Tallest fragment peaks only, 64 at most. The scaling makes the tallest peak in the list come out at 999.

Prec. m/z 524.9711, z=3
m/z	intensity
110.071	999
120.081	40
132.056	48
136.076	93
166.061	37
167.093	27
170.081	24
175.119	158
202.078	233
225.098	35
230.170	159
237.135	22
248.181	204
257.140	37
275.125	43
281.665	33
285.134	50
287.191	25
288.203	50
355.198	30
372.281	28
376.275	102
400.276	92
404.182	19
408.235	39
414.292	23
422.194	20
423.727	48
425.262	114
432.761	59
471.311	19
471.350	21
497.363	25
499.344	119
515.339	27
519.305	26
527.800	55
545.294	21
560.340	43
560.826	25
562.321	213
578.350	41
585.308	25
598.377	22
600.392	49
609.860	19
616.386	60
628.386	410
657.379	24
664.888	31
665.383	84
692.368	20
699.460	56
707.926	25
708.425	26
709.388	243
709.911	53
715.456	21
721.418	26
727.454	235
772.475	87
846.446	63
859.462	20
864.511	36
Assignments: 110.071 -> imm(H); 120.081 -> imm(F); 175.119 -> y1; 230.170 -> intact tag; 237.135 -> internal VH; 257.140 -> internal HF-CO; 275.125 -> internal HH; 281.665 -> y4²⁺; 285.134 -> internal HF; 287.191 -> b1; 288.203 -> y2; 355.198 -> y5²⁺; 372.281 -> a2; 400.276 -> b2; 408.235 -> y3-NH3; 422.194 -> internal HFH; 423.727 -> y6²⁺; 425.262 -> y3; 432.761 -> b6²⁺; 471.350 -> a3; 499.344 -> b3; 545.294 -> y4-NH3; 562.321 -> y4; 600.392 -> a4; 628.386 -> b4; 692.368 -> y5-NH3; 699.460 -> a5; 709.388 -> y5; 727.454 -> b5; 846.446 -> y6; 864.511 -> b6
Proposed peptide: (tmt)-GLVEVHFHHLR - very high, 99%
Calculated mass: 1571.8888 Da
Mass error: +1.7 ppm
Backbone bonds with an ion: 10 of 10
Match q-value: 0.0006
Protein: tRNA (guanine-N(1)-)-methyltransferase (trmD, A0A411DKG8)
Precursor neutral mass: 1571.891 Da
Order not fixed by the main ion series: none

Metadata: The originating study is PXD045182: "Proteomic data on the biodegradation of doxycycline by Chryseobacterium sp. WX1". The analysed material came from Chryseobacterium sp. P567. Experimental condition: strain: WX1; material: cells; time: 24 h; medium: doxycycline degradation medium. The digest was prepared with trypsin. Spectra were recorded on Orbitrap Exploris 480 using HCD fragmentation.